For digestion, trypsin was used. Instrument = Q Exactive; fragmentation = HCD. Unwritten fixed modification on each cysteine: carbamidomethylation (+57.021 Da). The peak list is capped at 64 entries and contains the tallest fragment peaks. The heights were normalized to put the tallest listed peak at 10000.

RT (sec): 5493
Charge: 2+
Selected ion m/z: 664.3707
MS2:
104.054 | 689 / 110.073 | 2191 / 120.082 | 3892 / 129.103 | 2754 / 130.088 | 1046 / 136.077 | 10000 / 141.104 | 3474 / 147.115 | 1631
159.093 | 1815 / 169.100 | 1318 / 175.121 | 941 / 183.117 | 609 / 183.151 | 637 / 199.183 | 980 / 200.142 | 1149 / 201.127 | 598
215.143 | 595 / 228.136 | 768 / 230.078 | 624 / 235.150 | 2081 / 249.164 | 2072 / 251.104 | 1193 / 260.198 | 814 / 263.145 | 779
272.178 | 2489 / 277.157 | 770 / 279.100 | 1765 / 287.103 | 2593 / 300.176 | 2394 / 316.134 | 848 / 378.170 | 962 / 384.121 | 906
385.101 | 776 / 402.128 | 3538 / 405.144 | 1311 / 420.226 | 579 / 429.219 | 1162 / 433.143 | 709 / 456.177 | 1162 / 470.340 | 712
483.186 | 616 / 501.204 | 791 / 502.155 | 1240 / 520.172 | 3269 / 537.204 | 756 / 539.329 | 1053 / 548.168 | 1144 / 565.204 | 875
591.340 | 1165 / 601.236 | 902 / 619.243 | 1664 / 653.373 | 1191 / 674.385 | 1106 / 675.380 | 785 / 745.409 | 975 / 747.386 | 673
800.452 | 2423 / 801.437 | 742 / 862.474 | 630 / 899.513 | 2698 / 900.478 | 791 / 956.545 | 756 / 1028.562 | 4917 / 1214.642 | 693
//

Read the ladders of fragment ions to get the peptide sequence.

Precursor m/z 664.3707, charge 2+, neutral mass 1326.727 Da.

The y series goes from the C-terminus, and its starting value is water plus a proton (19.018):
y1 175.121: +156.103 = R
y? 539.329: +364.208 = residues not identified by this step
y? 653.373: +114.044 = N
y? 800.452: +147.079 = F
y? 899.513: +99.061 = V
y? 1028.562: +129.049 = E
y? 1214.642: +186.080 = W
Going from the last y ion to the whole peptide (MH+): 113.09 = L/I

Here is the b series, read from the N-terminus and starting from a proton (1.007):
b2 300.176: +299.169 = a gap, perhaps L/I + W
b3 429.219: +129.043 = E

Result: LWEVFN(364.208 Da)R, incomplete where a mass is shown. Each L may be isoleucine.

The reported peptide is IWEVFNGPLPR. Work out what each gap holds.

364.208 Da is GPLP, whose residues add up to 364.211.
Calculated mass 1326.708 Da; observed 1326.727 Da.

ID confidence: very high, 99%
Fragment ions:
m/z 120.08: imm. F
m/z 159.09: imm. W
m/z 175.12: y1
m/z 272.18: a2
m/z 300.18: b2
m/z 429.22: b3
m/z 539.33: y5
m/z 653.37: y6
m/z 800.45: y7
m/z 899.51: y8
m/z 1028.56: y9
m/z 1214.64: y10